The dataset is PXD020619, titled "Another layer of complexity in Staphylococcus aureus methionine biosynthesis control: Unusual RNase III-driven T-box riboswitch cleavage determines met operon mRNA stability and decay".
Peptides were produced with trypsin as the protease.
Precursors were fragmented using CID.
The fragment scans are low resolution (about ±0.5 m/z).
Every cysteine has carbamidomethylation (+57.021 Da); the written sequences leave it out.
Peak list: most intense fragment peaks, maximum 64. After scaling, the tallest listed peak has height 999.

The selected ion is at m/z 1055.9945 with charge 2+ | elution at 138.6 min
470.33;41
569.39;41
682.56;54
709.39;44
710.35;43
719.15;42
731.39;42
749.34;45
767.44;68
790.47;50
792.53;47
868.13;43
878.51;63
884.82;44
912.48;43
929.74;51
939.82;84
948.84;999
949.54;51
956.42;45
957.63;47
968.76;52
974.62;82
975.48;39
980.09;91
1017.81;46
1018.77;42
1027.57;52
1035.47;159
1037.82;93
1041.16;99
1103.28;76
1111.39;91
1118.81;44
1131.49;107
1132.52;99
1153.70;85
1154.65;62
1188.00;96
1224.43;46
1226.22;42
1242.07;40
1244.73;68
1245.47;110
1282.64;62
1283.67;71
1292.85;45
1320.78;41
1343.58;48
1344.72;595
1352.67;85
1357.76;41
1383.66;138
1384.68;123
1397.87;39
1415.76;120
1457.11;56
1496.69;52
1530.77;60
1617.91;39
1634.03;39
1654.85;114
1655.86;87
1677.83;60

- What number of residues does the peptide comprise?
  Peptide length = 18 residues.

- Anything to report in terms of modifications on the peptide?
  Yes, specifically a heavy SILAC label on R18.

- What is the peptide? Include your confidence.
  1) SSVCFDAPSWYELVVEGR(+10) - 99%

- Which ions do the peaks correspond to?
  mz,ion
470.33,y4
569.39,y5
682.56,y6
974.62,y8
1344.72,y11
1415.76,y12
1530.77,y13
1677.83,y14
767.44,b7
957.63,y8-NH3
1397.87,y12-H2O
749.34,b7-H2O
1282.64,b11-H2O
975.48,y8 M+1

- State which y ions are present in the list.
  y4, y5, y6, y8, y11, y12, y13 and y14.